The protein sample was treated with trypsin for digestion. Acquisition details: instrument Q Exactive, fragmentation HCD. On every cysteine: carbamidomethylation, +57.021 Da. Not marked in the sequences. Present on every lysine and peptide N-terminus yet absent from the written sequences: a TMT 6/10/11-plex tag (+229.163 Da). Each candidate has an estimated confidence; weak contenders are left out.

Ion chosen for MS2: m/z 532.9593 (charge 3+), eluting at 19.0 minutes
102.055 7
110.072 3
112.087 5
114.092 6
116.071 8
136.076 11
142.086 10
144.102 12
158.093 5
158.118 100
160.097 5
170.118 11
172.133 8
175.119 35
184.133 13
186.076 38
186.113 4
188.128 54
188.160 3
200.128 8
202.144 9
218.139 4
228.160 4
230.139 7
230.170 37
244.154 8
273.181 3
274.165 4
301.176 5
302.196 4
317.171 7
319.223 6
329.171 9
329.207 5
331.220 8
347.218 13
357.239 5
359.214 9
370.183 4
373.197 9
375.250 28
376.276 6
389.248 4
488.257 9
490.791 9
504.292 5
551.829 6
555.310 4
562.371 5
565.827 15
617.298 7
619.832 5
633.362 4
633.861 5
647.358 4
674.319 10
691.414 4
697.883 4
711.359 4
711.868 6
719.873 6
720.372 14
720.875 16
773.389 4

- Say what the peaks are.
  175.119 is y1 +R, 490.791 is y6++, 555.310 is y7++ +E, 619.832 is y8++ +E, 359.214 is b1 +E, 488.257 is b2 +E, 617.298 is b3 +E, 674.319 is b4 +G, 773.389 is b5 +V, 565.827 is b6++ +K, 647.358 is b7++ +Y, 158.093 is y1-NH3, 331.220 is a1, 102.055 is E immonium, 112.087 is R-NH3 immonium, 136.076 is Y immonium, 230.170 is whole tag

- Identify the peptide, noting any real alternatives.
  EEEGVKYER
Reliability: 99%

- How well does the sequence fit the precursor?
  Expected m/z 532.9593; deviation 0.0 ppm.

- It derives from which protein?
  DEP domain-containing mTOR-interacting protein (Deptor, Q570Y9), residues 155 to 163 (not unique: other genes encoding it, 1).